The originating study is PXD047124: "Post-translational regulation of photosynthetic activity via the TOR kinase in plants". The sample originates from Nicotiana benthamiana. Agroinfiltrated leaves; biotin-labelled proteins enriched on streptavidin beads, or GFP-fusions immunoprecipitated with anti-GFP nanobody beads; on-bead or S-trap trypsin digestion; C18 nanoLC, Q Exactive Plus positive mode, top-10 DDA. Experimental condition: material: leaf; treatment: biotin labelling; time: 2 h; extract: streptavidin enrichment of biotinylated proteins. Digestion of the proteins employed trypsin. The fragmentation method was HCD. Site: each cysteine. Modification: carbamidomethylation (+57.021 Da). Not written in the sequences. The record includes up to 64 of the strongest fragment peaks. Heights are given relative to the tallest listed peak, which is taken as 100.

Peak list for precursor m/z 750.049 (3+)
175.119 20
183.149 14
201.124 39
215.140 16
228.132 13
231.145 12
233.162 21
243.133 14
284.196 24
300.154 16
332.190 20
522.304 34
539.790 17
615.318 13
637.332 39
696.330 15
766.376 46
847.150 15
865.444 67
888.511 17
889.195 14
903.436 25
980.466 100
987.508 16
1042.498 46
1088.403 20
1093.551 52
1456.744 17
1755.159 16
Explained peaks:
175.119  y(1) +R
522.304  y(4) +YAL
637.332  y(5) +D
865.444  y(7) +DL
980.466  y(8) +D
1093.551  y(9) +I
201.124  b(2) +IS
1042.498  b(10)
215.140  internal-IE-28
243.133  internal-IE
300.154  internal-GIE
Call: ISVGIEDVNDLIDDLDYALR
Estimated probability: 0.90
Alternatives: -
Calculated mass: 2247.1271 Da
Explained intensity: 57%
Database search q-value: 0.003
Order not shown by the fragments: I1-S2, V3-D10, D14-L15, Y17-L19